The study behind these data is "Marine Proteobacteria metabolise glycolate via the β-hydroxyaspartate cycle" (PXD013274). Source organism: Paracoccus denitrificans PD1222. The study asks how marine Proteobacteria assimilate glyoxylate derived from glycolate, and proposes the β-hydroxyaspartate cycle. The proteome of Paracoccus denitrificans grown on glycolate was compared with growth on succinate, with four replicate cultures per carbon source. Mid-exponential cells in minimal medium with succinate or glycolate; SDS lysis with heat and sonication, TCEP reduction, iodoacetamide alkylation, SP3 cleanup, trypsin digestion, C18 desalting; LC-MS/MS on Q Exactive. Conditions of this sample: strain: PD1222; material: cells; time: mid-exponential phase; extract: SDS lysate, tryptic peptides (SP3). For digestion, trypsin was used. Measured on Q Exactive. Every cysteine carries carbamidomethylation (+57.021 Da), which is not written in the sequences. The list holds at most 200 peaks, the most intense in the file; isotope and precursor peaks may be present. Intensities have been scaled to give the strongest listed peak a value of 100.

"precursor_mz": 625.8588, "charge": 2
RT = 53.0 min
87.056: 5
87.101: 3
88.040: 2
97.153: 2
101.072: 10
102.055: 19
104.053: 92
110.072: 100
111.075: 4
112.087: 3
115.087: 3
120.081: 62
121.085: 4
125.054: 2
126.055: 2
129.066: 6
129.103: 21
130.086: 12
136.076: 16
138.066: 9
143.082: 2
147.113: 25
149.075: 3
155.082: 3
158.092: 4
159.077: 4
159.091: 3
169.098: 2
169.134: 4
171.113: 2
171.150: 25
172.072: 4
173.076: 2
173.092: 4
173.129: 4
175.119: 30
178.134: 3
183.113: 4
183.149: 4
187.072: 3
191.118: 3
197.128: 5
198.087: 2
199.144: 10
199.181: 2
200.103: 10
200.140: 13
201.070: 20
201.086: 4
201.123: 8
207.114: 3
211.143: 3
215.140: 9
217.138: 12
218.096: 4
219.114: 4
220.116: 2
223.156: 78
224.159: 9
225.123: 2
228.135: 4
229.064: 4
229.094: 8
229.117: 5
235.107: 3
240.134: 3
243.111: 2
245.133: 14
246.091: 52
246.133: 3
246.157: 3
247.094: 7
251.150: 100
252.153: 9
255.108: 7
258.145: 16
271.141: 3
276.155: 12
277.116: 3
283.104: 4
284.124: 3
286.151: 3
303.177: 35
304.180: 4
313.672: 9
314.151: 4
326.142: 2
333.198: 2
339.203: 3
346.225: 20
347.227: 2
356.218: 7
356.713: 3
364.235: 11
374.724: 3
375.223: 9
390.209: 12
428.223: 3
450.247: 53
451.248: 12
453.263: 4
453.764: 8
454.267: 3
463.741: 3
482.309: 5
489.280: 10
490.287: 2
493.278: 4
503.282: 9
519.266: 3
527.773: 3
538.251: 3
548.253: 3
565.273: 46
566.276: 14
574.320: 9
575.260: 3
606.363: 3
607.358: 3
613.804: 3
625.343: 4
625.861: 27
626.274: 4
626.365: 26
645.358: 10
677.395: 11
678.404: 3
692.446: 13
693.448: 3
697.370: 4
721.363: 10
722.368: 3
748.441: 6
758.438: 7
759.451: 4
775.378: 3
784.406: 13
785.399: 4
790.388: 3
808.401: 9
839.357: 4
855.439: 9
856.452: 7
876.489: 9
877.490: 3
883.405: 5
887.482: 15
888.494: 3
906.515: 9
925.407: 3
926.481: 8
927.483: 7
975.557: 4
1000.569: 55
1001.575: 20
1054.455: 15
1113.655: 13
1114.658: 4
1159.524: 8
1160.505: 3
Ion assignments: y1 +K at 147.113; y2 +E at 276.155; y3 +V at 375.223; y4 +Q at 503.282; y5 +A at 574.320; y6 +A at 645.358; y7 +L at 758.438; y8 +E at 887.482; y9 +L at 1000.569; y10 +L at 1113.655; b2 +HL at 251.150; b3 +L at 364.235; b4 +E at 493.278; b5 +L at 606.363; b6 +A at 677.395; b6++ at 339.203; b7 +A at 748.441; b7++ at 374.724; b8 +Q at 876.489; b9 +V at 975.557; y1-H2O at 129.103; y1-NH3 at 130.086; y2-H2O at 258.145; b3-H2O at 346.225; a2 at 223.156; p++ at 625.861; internal AAQ at 271.141; internal LLE at 356.218; imm. Q at 101.072; imm. E at 102.055; imm. H at 110.072; imm. H isotope at 111.075; a2 isotope at 224.159; b2 isotope at 252.153; b3-H2O isotope at 347.227; p++ isotope at 626.365; b6 isotope at 678.404; b8 isotope at 877.490; y9 isotope at 1001.575; y10 isotope at 1114.658
Sequences that fit: {"HLLELAAQVEK": "99%"}
Modified residues: none
Elemental formula: C56H95N15O17
Precursor error: +0.0 ppm
Cleavages seen: 10 of 10
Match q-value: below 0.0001
Source protein: Uncharacterized protein (Pden_0978, A1B0P5)
Observed mass: 1249.703 Da
Order not fixed by the main ion series: none
Likely also present: GGPGLHYGGSFELGNGAAASAHVSQR [z=4] - y1 at 175.119; y2 at 303.177; y3 at 390.209; y4 at 489.280; b6 at 519.266; y6 at 697.370; y7 at 784.406; y8 at 855.439; b10 at 883.405; y9 at 926.481; b12 at 1159.524